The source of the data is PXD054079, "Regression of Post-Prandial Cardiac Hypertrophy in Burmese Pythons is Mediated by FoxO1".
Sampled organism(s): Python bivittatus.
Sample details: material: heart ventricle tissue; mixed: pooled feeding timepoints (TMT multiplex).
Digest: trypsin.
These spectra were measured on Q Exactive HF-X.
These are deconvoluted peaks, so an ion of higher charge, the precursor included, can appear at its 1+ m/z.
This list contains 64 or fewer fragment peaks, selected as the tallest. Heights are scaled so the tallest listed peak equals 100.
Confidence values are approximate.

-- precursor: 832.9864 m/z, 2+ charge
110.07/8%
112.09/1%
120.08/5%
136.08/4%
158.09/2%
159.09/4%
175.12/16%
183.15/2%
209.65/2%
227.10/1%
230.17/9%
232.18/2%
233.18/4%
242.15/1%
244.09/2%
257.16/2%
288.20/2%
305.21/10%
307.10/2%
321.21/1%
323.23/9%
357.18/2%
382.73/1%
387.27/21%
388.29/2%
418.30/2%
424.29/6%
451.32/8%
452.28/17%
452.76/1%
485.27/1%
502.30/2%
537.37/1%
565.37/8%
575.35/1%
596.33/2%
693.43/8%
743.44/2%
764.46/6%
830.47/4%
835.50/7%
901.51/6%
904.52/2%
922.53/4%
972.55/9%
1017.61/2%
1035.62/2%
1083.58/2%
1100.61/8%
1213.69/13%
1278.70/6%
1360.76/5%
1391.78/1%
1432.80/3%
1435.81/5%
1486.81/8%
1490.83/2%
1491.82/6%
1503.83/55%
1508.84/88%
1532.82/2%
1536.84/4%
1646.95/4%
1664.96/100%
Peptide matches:
1) (tmtpro)-FLQAASLQDLVR, probability 99%
Molecular formula: C69[13C]7H126N18[15N]2O21; Theoretical neutral mass: 1663.9582 Da; Precursor error: +0.0 ppm; Share of listed intensity explained: 52%; Cleavages seen: 11 of 11; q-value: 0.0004; Protein: Protein Njmu-R1 (CUNH17orf75, A0A9F2R5F1)
Peak annotations: prec (1664.96) | y3 (387.27) | b1 (452.28) | y1 (175.12) | y11 (1213.69) | tag ion (305.21) | y9 (972.55) | y10 (1100.61) | b3 (693.43) | b2 (565.37) | b5 (835.50) | a1 (424.29) | y8 (901.51) | b4 (764.46) | b9 (1278.70) | imm. F (120.08) | b6 (922.53) | y7 (830.47) | b6-H2O (904.52) | y6 (743.44) | b7 (1035.62) | y10-NH3 (1083.58) | b7-H2O (1017.61) | y1-NH3 (158.09) | y2-NH3 (257.16) | y4 (502.30) | internal LQD (357.18) | b10 (1391.78) | a2 (537.37) | imm. R-NH3 (112.09) | y4-NH3 (485.27)